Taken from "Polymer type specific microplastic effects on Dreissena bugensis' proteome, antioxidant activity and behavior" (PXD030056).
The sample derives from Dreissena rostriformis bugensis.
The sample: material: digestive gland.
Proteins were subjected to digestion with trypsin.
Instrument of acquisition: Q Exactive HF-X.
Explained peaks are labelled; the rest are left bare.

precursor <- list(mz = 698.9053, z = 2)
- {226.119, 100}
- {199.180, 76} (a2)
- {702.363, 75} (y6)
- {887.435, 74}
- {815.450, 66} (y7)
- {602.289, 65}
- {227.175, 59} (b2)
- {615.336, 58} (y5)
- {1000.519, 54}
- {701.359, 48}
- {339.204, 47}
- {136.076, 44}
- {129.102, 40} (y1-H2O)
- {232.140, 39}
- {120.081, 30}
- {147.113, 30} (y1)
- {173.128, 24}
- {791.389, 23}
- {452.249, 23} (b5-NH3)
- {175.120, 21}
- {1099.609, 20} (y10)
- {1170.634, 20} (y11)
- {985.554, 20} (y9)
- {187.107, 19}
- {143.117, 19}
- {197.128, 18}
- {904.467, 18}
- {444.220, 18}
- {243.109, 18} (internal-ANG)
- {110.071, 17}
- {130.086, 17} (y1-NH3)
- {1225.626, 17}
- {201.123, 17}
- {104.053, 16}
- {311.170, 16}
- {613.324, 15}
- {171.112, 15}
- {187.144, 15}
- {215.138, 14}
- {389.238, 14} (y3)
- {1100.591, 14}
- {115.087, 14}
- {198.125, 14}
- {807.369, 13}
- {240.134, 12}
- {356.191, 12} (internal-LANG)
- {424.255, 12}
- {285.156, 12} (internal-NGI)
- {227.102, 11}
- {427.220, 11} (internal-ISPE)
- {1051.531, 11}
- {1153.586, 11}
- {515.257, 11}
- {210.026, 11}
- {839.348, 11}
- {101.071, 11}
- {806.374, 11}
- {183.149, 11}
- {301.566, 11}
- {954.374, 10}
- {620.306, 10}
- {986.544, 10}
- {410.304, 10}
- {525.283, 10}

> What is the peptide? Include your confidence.
LLANGIISPELEK
Match confidence: confident

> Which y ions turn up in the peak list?
y1, y3, y5, y6, y7, y9, y10 and y11.

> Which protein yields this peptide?
arginine--tRNA ligase (DPMN_108013, A0A9D4K7R2, Dreissena polymorpha), residues 35 to 47.